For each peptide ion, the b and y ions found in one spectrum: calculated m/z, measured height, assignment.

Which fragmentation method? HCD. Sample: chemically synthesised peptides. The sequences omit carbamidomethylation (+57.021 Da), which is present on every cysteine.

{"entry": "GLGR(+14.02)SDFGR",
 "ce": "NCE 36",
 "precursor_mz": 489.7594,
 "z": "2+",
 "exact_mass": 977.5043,
 "masses": [171.1128,175.1190,228.1343,232.1404,379.2088,398.2510,485.2831,494.2358,581.2678,600.3100,747.3784,804.3999],
 "heights": [1400,3301,200,400,10000,400,200,800,3799,8301,1000,1200],
 "ann": ["b2+","y1+","b3+","y2+","y3+","b4+","b5+","y4+","y5+","b6+","b7+","b8+"]}

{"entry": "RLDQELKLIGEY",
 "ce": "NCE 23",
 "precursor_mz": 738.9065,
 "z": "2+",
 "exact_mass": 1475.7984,
 "masses": [182.0812,270.1924,311.1237,368.1452,385.2194,442.2534,481.2293,498.7955,513.2780,555.3375,583.8482,594.3134,642.3206,648.3695,722.4083,755.4046,835.4924,883.4996,996.5837,1092.5935,1109.6677,1166.6892],
 "heights": [1000,200,300,1200,2700,200,2400,3999,400,10000,1100,1500,1500,8501,1000,4199,500,3101,2600,1000,1400,300],
 "ann": ["y1+","b2+","y2+","y3+","b3+","b7++","y4+","b8++","b4+","b9++","b10++","y5+","b5+","b11++","y6+","b6+","y7+","b7+","b8+","y9+","b9+","b10+"]}

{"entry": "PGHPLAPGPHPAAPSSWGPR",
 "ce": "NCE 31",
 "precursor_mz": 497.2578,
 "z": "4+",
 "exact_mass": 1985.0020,
 "masses": [136.5895,155.0815,165.1002,175.1190,251.6423,258.1399,272.1717,287.1608,292.1404,301.6559,329.1932,335.6872,364.1979,377.2016,389.1932,393.6983,400.8806,464.7354,471.9056,481.2538,502.2773,513.2618,515.2725,529.7802,565.2987,565.6302,572.2864,573.3143,600.8173,602.3045,630.3176,670.3671,689.3365,692.8597,707.3547,727.3886,742.8733,786.3893,857.4265,928.4636,961.5002,1025.5164,1162.5752],
 "heights": [100,500,200,3601,1300,700,2300,1400,5698,300,10000,200,400,400,1899,1100,400,300,200,1899,1200,600,6299,400,2100,200,400,2100,9199,3899,500,600,2500,800,2400,1801,700,1000,500,200,600,1000,300],
 "ann": ["y2++","b2+","y3++","y1+","b5++","y4++","y2+","b6++","b3+","y5++","y3+","b7++","b8++","b12+++","b4+","y7++","b13+++","y9++","y14+++","b10++","b5+","y10++","y4+","b11++","b12++","y17+++","b18+++","b6+","b13++","y5+","y12++","b7+","y6+","b15++","y14++","b8+","y15++","y7+","y8+","y9+","b10+","y10+","y11+"]}

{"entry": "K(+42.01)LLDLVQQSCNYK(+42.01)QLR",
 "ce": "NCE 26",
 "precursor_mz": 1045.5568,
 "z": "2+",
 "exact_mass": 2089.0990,
 "masses": [175.1190,284.1969,288.2030,397.2809,416.2616,512.3079,586.3671,625.3920,724.4603,749.4304,852.5189,863.4734,980.5775,1023.5040,1110.5360,1238.5946,1366.6532,1465.7217,1578.8057,1693.8326],
 "heights": [2300,5000,1500,3999,3101,5400,2400,3601,3501,1899,1600,1500,1400,2700,6001,6099,10000,4900,2100,1600],
 "ann": ["y1+","b2+","y2+","b3+","y3+","b4+","y4+","b5+","b6+","y5+","b7+","y6+","b8+","y7+","y8+","y9+","y10+","y11+","y12+","y13+"]}